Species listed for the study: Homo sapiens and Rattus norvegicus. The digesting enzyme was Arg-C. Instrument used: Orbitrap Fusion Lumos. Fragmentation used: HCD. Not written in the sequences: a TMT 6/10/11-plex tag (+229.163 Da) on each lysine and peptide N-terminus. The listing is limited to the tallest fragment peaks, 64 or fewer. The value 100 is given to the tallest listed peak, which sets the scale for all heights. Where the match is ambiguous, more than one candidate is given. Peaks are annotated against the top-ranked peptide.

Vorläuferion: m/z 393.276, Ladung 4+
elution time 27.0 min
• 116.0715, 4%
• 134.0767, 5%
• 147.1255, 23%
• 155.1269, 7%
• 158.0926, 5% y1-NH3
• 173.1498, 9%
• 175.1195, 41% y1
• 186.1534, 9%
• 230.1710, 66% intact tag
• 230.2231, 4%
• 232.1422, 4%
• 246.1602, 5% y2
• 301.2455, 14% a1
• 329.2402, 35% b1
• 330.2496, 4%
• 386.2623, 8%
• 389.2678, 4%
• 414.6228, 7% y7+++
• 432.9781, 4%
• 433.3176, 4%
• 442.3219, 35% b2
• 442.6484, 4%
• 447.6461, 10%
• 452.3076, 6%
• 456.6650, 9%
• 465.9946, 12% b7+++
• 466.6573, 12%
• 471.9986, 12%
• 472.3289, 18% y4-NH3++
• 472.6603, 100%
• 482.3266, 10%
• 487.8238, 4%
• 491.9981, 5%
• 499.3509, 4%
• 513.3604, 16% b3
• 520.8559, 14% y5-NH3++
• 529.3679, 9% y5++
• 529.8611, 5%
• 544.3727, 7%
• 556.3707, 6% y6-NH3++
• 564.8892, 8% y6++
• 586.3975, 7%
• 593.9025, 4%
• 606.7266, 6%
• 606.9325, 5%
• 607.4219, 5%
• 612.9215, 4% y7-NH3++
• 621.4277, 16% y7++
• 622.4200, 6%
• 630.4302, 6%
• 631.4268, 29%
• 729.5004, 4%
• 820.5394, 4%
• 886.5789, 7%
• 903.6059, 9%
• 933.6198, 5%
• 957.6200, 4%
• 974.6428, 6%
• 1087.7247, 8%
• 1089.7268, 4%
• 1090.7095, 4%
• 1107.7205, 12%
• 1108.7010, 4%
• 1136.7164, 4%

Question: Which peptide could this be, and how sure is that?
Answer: VIAPKKAR (high)

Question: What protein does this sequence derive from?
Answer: Anaphase-promoting complex subunit 1 (ANAPC1, Q9H1A4, Homo sapiens), residues 690 to 697 (other genes whose proteins hold it: 3).

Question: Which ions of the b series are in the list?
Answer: b1, b2, b3 and b7.

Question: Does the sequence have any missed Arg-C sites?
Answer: No, none.

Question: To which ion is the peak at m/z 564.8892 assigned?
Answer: That's y6++ at m/z 564.8892, in other words the last 6 residues (APKKAR), charge 2+.